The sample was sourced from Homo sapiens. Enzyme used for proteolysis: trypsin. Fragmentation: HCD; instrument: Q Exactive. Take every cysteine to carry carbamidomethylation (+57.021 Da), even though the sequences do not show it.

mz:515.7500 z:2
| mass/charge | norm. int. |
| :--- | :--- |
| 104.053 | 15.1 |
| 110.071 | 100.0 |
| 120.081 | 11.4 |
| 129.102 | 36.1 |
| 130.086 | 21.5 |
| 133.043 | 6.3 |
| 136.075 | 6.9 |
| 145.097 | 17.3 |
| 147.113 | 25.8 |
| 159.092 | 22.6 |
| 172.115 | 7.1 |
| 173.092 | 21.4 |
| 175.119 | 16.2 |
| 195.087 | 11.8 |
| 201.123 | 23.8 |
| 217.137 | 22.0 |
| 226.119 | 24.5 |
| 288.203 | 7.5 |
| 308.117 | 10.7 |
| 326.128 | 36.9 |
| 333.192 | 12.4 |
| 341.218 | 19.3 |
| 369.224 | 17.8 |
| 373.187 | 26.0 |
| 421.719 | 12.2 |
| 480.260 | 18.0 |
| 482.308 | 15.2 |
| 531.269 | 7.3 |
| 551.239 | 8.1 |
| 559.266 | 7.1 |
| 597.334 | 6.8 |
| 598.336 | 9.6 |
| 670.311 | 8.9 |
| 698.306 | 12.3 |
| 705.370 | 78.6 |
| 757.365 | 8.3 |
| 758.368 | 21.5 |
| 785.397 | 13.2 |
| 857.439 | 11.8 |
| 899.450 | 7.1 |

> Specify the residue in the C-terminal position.
Lysine (K).

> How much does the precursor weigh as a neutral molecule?
M = (m/z − 1.00728) × 2 = 1029.485 Da.

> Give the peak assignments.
{"147.11": "y1 +K", "333.19": "y2 +W", "480.26": "y3 +F", "705.37": "y5 +PQ", "421.72": "y6++ +H", "899.45": "y7 +G", "326.13": "b3 +MGH", "551.24": "b5 +PQ", "698.31": "b6 +F", "129.10": "y1-H2O", "130.09": "y1-NH3", "308.12": "b3-H2O", "670.31": "a6", "195.09": "internal-GH", "226.12": "internal-PQ", "373.19": "internal-PQF", "559.27": "internal-PQFW", "104.05": "Imm-M", "110.07": "Imm-H", "120.08": "Imm-F", "159.09": "Imm-W"}

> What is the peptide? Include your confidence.
1. MGHPQFWK	confident, 99%
Looks chimeric with: TAVCDIPPR/2 at m/z 514.76, with b2 173.09, y1 175.12, y3 369.22, y4 482.31, y5 597.33, y6 757.37